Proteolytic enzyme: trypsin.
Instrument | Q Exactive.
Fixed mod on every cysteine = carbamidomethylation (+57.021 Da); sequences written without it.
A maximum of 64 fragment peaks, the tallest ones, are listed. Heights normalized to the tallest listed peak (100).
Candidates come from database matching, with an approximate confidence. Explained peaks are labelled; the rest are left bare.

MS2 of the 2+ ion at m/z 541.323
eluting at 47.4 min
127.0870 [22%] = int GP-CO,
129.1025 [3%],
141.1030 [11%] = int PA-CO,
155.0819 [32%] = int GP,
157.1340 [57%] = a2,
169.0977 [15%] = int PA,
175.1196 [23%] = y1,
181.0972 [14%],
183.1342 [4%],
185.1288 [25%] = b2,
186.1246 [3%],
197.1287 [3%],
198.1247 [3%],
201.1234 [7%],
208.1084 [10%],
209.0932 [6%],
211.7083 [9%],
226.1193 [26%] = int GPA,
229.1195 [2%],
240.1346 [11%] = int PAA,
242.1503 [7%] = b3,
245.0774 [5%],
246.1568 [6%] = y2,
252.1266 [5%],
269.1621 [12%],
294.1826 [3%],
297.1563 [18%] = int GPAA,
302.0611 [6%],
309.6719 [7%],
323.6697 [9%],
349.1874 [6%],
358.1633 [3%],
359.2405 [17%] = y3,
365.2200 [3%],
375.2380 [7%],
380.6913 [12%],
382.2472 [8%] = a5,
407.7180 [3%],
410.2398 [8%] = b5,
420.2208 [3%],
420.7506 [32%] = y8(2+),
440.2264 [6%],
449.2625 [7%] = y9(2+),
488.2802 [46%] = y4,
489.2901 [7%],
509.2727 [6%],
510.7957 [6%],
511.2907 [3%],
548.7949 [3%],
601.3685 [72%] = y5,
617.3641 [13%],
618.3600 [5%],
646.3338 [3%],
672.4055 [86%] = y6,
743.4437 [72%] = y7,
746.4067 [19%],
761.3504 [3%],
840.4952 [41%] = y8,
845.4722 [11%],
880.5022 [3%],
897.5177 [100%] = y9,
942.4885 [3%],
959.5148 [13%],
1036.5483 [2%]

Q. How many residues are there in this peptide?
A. The peptide is 11 residues long.

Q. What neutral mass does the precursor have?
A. Evaluating 2 × (m/z − 1.00728) gives 1080.631 Da.

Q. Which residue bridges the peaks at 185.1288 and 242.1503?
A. Peak-to-peak difference 57.0215; matches glycine (G), residue mass 57.0215.

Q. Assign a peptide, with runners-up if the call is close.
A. ALGPAAIEIAR
Match probability: 0.99

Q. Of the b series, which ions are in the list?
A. b2, b3 and b5.

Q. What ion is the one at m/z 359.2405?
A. The signal at m/z 359.2405 corresponds to y3, namely the last 3 residues (IAR), charge 1+.

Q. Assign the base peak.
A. Peak at m/z 897.5177, assigned y9: the last 9 residues (GPAAIEIAR), charge 1+.